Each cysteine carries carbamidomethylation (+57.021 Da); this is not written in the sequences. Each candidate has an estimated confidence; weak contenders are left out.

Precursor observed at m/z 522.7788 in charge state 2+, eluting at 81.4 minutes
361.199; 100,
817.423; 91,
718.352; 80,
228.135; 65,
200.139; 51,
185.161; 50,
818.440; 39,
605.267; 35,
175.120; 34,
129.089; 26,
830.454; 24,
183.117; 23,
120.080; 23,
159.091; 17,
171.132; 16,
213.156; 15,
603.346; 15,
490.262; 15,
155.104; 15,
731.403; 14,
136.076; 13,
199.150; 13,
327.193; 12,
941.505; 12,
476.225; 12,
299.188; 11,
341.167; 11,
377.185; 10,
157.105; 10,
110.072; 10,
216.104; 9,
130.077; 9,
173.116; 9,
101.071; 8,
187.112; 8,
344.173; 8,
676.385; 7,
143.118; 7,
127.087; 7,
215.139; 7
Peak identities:
101.071	a2+
159.091	immonium W
175.120	y1+
200.139	a3+
228.135	b3+
344.173	y2-NH3+
361.199	y2+
476.225	y3+
605.267	y4+
718.352	y5+
817.423	y6+
Possible sequences:
#1 AGVVIEDWR 0.99
Precursor mass error: +2.9 ppm
Explained intensity: 53%
Backbone bonds with an ion: 6 of 8
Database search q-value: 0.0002
Species: Homo sapiens
Precursor neutral mass: 1043.543 Da
Specificity: one end was not made by the enzyme

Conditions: The biological material was derived from Homo sapiens. Sample details: material: saliva. Cleaved with trypsin. Acquisition was done on Q Exactive.